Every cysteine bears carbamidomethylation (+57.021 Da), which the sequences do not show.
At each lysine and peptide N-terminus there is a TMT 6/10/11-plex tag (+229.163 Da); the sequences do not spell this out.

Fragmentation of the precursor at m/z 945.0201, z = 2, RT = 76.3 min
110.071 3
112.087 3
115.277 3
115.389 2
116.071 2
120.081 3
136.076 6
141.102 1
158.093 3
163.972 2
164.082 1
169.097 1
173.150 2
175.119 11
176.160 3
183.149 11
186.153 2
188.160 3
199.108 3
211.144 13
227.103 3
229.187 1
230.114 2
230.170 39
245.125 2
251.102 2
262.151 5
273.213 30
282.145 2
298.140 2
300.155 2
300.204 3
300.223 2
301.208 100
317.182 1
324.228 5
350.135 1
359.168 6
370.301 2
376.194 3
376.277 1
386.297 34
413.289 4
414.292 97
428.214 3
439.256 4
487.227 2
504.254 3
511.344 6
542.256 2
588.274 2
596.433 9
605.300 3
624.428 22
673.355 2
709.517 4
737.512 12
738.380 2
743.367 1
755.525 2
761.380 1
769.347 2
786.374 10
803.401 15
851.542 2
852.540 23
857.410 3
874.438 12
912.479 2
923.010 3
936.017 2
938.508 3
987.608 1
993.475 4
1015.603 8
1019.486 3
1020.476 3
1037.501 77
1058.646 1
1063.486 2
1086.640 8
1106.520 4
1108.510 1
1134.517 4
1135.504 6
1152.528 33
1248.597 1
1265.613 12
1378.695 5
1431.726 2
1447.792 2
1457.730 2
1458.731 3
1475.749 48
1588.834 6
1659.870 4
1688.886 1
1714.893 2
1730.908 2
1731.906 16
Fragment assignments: 112.087 = Imm-R-NH3, 136.076 = Imm-Y, 141.102 = internal AP-CO, 158.093 = y1-NH3, 169.097 = internal AP, 175.119 = y1, 183.149 = internal LP-CO, 199.108 = internal PT, 211.144 = internal LP, 230.114 = internal TQ, 230.170 = tag ion, 245.125 = y2-NH3, 262.151 = y2, 273.213 = a1, 282.145 = internal PTT-H2O, 300.155 = internal PTT, 301.208 = b1, 324.228 = internal LPL, 350.135 = internal N[Deamidated]YA, 359.168 = y3-NH3, 376.194 = y3, 386.297 = a2, 414.292 = b2, 428.214 = internal PTTQ, 439.256 = internal PLLN[Deamidated], 487.227 = y4-NH3, 504.254 = y4, 511.344 = b3, 542.256 = internal PTTQN, 588.274 = y5-NH3, 596.433 = a4, 605.300 = y5, 624.428 = b4, 673.355 = internal PLLN[Deamidated]YA, 709.517 = a5, 737.512 = b5, 738.380 = y13++, 786.374 = y7-NH3, 803.401 = y7, 852.540 = b6, 857.410 = y8-NH3, 874.438 = y8, 936.017 = parent-H2O++, 987.608 = a7, 1015.603 = b7, 1019.486 = y9-H2O, 1020.476 = y9-NH3, 1037.501 = y9, 1058.646 = a8, 1086.640 = b8, 1134.517 = y10-H2O, 1135.504 = y10-NH3, 1152.528 = y10, 1248.597 = y11-NH3, 1265.613 = y11, 1378.695 = y12, 1457.730 = y13-H2O, 1458.731 = y13-NH3, 1475.749 = y13, 1588.834 = y14
Plausible peptides: {"ALPLLN[Deamidated]YAPTTQNSR": "99%"}
Calculated monoisotopic mass: 1888.0257 Da; Error: -0.0 ppm; Share of listed intensity explained: 87%; From protein: Phycobilisome rod-core linker polypeptide (Synpcc7942_2030, Q31LK9); Residues: 2-16; Taxon: Synechococcus elongatus; Order taken from the database: P9-T10

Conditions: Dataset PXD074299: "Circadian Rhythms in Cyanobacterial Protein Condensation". Source species: Synechococcus elongatus PCC 7942 = FACHB-805. Pellet and supernatant proteins chloroform-methanol extracted, trypsin digested, TMT labelled and fractionated; nano C18 Reprosil column, 180 min ACN gradient, Orbitrap Fusion Lumos DDA top20 HCD. Recorded for this sample: strain: PCC 7942; time: dawn; extract: soluble supernatant fraction. The digest was prepared with trypsin. Instrument: Orbitrap Fusion Lumos (fragmentation by HCD).